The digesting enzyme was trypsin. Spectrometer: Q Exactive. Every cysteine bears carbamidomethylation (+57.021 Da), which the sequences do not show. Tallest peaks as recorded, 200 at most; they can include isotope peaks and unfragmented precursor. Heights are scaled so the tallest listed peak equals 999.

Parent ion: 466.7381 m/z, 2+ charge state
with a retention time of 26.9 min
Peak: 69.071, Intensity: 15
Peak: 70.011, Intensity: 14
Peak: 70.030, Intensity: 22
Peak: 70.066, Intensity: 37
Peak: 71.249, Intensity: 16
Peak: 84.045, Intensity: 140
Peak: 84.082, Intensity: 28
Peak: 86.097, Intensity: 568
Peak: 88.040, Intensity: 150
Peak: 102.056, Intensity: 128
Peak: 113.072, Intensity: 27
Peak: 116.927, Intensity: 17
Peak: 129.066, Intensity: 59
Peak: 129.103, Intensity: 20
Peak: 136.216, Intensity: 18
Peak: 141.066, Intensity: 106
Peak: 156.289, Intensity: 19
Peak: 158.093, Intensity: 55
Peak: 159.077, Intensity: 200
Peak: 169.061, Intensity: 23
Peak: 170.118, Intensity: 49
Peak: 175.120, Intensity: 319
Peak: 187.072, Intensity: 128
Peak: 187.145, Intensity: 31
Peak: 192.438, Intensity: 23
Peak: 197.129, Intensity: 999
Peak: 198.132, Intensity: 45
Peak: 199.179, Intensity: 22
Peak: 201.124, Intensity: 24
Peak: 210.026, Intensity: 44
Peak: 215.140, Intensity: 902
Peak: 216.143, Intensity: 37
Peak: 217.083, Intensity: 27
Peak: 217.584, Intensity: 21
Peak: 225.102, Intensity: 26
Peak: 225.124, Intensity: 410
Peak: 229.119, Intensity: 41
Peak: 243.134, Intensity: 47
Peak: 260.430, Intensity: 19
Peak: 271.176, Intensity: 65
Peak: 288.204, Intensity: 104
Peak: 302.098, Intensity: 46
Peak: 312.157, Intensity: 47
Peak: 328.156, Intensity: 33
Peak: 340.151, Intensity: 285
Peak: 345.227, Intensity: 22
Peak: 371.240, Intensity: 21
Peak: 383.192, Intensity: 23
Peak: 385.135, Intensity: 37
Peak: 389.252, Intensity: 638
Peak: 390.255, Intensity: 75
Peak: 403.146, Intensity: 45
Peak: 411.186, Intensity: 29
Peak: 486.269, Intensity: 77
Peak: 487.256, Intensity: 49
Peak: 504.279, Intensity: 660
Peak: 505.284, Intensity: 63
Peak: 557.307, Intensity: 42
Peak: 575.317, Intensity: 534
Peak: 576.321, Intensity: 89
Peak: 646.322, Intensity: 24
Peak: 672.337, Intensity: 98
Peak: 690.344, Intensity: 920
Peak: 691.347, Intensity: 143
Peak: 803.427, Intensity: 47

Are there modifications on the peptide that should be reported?
No modifications to list.

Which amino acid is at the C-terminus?
Arginine, symbol R.

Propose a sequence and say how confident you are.
ELDADTLR
Chance of being right: 0.99

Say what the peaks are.
84.045 imm. E-H2O, 86.097 imm. L/I, 88.040 imm. D, 102.056 a1, 158.093 y1-NH3, 159.077 internal DA-CO, 175.120 y1, 187.072 internal DA, 201.124 internal LD-CO, 215.140 a2, 216.143 a2 13C, 217.083 internal DT, 225.124 b2-H2O, 229.119 internal LD, 243.134 b2, 271.176 y2-NH3, 288.204 y2, 302.098 internal DAD, 340.151 b3-H2O, 371.240 y3-H2O, 389.252 y3, 390.255 y3 13C, 403.146 internal DADT, 411.186 b4-H2O, 486.269 y4-H2O, 487.256 y4-NH3, 504.279 y4, 505.284 y4 13C, 557.307 y5-H2O, 575.317 y5, 576.321 y5 13C, 672.337 y6-H2O, 690.344 y6, 691.347 y6 13C, 803.427 y7

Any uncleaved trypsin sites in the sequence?
No, none.

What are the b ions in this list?
b2.

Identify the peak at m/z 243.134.
That peak, m/z 243.134, is b2: the first 2 residues (EL), charge 1+.